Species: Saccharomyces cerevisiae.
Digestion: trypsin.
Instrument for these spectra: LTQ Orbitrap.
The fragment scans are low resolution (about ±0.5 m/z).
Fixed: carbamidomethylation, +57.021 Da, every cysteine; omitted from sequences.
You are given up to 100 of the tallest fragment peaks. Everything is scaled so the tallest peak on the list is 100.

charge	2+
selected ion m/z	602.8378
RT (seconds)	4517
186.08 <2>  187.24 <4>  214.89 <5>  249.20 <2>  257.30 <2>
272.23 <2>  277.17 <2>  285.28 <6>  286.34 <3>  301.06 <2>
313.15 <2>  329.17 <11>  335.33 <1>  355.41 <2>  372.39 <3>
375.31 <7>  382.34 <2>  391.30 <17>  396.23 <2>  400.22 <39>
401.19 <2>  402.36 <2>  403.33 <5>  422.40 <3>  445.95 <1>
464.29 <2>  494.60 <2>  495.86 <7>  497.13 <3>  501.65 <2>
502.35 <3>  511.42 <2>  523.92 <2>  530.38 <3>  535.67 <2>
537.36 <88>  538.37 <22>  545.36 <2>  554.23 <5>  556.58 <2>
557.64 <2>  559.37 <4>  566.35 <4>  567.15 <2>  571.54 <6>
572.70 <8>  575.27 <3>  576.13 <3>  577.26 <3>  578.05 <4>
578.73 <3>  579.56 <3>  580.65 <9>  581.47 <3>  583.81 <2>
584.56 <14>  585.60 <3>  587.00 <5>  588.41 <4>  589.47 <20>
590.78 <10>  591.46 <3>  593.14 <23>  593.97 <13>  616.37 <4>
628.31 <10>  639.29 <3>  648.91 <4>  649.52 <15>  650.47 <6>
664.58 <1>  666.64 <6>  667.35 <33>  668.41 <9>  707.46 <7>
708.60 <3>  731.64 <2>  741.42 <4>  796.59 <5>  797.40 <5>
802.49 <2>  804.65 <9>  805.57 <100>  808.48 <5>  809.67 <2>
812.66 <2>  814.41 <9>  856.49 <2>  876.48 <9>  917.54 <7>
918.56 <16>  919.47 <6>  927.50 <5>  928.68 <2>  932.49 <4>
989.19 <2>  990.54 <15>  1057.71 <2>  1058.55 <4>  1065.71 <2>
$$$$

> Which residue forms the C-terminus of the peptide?
The residue is lysine (K).

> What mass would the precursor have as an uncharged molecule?
By the relation M = (m/z − 1.00728) × 2, M is 1203.661 Da.

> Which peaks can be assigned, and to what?
805.57 is y7, 400.22 is b4, 990.54 is y9, 329.17 is b3, 876.48 is y8, 707.46 is b7, 808.48 is b8, 187.24 is a2, 497.13 is b5, 809.67 is b8 iso1, 401.19 is b4 iso1

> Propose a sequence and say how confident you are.
DVNAPLPTPFK[Label:13C(6)] (confident, 99%)

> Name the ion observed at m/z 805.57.
mz=805.57; ion=y7; description=the last 7 residues (PLPTPFK), charge 1+

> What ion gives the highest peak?
It is y7 at m/z 805.57: the last 7 residues (PLPTPFK), charge 1+.

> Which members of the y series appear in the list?
y7, y8 and y9.

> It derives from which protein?
26S proteasome regulatory subunit RPN2 (RPN2, P32565), residues 925 to 935.